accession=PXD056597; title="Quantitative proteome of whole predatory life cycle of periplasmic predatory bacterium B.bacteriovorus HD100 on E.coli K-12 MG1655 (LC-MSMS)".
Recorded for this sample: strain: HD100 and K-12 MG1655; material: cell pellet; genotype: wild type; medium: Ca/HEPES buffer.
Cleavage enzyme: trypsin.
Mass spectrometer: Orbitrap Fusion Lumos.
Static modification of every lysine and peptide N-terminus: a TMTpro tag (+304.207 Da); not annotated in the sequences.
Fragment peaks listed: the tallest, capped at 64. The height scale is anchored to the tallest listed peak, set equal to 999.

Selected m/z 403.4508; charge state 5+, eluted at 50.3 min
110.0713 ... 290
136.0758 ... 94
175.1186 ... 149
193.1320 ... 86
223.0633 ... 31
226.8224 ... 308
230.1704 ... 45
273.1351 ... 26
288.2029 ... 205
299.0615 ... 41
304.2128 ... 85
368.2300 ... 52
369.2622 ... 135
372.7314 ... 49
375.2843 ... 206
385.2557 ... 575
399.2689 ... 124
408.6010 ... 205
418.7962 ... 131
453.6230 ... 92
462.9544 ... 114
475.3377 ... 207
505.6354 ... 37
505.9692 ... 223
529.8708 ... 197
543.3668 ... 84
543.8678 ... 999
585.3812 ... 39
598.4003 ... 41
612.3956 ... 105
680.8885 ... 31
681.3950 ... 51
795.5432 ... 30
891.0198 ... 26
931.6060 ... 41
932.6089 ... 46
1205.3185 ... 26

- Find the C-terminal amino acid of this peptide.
  Arginine, i.e. R.

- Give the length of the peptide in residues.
  Residue count: 11.

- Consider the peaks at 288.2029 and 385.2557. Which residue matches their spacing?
  The difference is 97.0528, which corresponds to proline (P), residue mass 97.0528.

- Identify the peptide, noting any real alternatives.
  * KVIHHYEIPLR - 0.99

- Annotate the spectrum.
  175.1186 (y(1)), 288.2029 (y(2)), 385.2557 (y(3)), 193.1320 (y(3)^2+), 369.2622 (b(1)^2+), 418.7962 (b(2)^2+), 475.3377 (b(3)^2+), 543.8678 (b(4)^2+), 612.3956 (b(5)^2+), 408.6010 (b(5)^3+), 462.9544 (b(6)^3+), 505.9692 (b(7)^3+), 368.2300 (y(3)-NH3), 110.0713 (immonium H), 136.0758 (immonium Y)

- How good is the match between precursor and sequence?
  m/z (calc) = 403.4509; error = -0.2 ppm.

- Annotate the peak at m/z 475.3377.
  At m/z 475.3377: b(3)^2+, corresponding to the first 3 residues (KVI), charge 2+.